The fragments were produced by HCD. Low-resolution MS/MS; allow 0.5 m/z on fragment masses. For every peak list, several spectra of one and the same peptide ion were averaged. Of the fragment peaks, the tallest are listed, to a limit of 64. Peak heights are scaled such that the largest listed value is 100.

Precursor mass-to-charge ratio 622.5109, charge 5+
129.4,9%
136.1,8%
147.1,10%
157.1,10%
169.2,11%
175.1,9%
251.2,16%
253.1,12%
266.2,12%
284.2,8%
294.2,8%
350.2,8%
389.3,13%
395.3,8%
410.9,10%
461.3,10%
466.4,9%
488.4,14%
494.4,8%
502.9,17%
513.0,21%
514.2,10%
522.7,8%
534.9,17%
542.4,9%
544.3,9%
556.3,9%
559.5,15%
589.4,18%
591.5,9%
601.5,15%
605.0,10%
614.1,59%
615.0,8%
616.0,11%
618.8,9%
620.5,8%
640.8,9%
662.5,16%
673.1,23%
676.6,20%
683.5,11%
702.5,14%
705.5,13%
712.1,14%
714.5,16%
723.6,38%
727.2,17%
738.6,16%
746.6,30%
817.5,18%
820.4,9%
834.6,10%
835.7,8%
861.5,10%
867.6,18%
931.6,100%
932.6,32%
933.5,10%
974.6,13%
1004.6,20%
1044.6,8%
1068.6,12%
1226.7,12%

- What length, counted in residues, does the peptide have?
  Number of residues: 27.

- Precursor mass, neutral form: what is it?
  3107.518 Da, from (m/z − 1.00728) × 5.

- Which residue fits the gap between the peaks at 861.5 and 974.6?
  The match is leucine or isoleucine (L/I): gap 113.1, residue mass 113.1.

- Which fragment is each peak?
  931.6 y7
614.1 b11^2+
932.6 y7 isotope
746.6 b14-18^2+
676.6 y11^2+
817.5 y6-17
727.2 y12^2+ or b20^3+
534.9 y8^2+
662.5 b12^2+
714.5 b7
601.5 b6
712.1 b13^2+
705.5 y5
389.3 b4-18
974.6 b9
1068.6 y8
1226.7 b11
147.1 y1
834.6 y6
861.5 b8
466.4 y7^2+
591.5 y9^2+
544.3 b5
542.4 y4
294.2 y2
395.3 y3
136.1 Imm-Y

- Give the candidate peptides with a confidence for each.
  SDGFHGIFLHDPVSFTAVLHPEYFTFK [0.99]

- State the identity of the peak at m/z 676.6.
  The ion y11^2+ accounts for m/z 676.6: the last 11 residues (AVLHPEYFTFK), charge 2+.

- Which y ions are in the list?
  y1, y2, y3, y4, y5, y6, y7, y8, y9 and y11.

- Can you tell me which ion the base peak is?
  m/z 931.6 is due to y7, that is, the last 7 residues (PEYFTFK), charge 1+.